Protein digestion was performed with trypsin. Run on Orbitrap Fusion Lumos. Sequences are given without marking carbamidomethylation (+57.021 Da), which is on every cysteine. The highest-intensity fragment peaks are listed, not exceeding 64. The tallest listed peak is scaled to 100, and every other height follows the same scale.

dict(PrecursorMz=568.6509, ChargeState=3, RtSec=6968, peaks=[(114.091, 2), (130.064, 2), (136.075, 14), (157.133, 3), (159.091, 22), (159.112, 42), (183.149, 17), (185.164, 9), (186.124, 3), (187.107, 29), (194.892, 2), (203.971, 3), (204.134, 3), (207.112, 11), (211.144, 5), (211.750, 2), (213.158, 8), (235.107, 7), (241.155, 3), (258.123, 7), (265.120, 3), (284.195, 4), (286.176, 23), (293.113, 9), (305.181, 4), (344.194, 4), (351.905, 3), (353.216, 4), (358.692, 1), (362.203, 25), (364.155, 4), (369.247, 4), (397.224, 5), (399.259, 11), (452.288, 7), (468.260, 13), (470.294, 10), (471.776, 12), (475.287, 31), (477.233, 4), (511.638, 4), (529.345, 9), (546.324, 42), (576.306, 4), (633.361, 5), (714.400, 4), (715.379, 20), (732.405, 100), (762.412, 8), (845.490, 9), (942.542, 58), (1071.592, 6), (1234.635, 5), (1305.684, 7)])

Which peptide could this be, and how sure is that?
SVVIAYEPIWAIGTGK [near certain]

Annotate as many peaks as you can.
732.405 -> y7; 942.542 -> y9; 159.112 -> a2; 546.324 -> y6; 475.287 -> y5; 187.107 -> b2; 362.203 -> y4; 286.176 -> b3; 159.091 -> imm(W); 715.379 -> y7-NH3; 183.149 -> int(PI-CO); 136.075 -> imm(Y); 468.260 -> int(PIWA); 471.776 -> y9++; 399.259 -> b4; 207.112 -> int(AY-CO); 470.294 -> b5; 845.490 -> y8; 185.164 -> int(VI-CO); 293.113 -> int(YE); 213.158 -> int(VI); 762.412 -> b7; 235.107 -> int(AY); 452.288 -> b5-H2O; 1305.684 -> y12; 258.123 -> int(WA); 1071.592 -> y10; 211.144 -> int(PI); 633.361 -> b6; 1234.635 -> y11; 397.224 -> int(PIW); 714.400 -> y7-H2O; 305.181 -> y3; 284.195 -> int(VIA); 344.194 -> y4-H2O; 477.233 -> int(IAYE); 204.134 -> y2; 265.120 -> int(YE-CO); 186.124 -> y2-H2O

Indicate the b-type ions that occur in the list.
b2, b3, b4, b5, b6 and b7.

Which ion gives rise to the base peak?
The peak at m/z 732.405 comes from y7, that is, the last 7 residues (WAIGTGK), charge 1+.

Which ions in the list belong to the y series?
y2, y3, y4, y5, y6, y7, y8, y9, y10, y11 and y12.